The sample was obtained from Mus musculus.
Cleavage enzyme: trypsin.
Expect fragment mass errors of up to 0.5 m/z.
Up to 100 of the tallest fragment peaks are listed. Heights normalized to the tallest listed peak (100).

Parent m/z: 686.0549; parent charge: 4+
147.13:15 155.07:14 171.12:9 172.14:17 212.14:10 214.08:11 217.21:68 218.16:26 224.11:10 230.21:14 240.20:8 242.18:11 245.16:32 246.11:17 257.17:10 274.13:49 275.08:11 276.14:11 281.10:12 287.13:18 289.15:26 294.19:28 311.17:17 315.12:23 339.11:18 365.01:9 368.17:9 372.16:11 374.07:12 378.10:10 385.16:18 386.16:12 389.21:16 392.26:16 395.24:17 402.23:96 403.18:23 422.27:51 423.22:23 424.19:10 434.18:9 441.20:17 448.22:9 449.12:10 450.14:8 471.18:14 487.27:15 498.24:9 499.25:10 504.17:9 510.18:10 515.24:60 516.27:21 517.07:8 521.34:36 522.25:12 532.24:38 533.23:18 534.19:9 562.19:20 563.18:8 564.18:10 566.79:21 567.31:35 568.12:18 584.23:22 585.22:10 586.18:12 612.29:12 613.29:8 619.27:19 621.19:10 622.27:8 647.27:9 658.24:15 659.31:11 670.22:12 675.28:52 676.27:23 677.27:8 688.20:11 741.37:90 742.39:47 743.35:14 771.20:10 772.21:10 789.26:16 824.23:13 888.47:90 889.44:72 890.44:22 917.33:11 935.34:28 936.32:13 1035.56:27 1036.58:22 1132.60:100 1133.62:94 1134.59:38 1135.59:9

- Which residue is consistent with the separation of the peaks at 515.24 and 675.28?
  The gap amounts to 160.04; the matching residue is cysteine (C) with carbamidomethylation at residue mass 160.03.

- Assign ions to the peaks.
  1132.60 y10 | 402.23 b3 | 888.47 y8 | 741.37 y7 | 515.24 b4 | 675.28 b5 | 422.27 y4 | 274.13 b2 | 742.39 y7 M+1 | 521.34 y5 | 294.19 y2 | 1035.56 y9 | 403.18 b3 M+1 | 676.27 b5 M+1 | 1036.58 y9 M+1 | 516.27 b4 M+1 | 385.16 b3-NH3 | 487.27 a4 | 658.24 b5-NH3 | 147.13 y1 | 522.25 y5 M+1 | 276.14 y2-H2O | 647.27 a5 or b11^2 | 498.24 b4-NH3

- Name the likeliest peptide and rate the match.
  {"LC[+57.0215]QLC[+57.0215]PGC[+57.0215]GC[+57.0215]SSTQPFFGYVGAFK": 0.99}

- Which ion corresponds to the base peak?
  It is y10 at m/z 1132.60: the last 10 residues (PFFGYVGAFK), charge 1+.

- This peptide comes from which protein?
  Serotransferrin (Tf, Q921I1), residues 189 to 212 (other genes whose proteins hold it: 1).

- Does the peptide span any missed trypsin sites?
  No missed cleavages.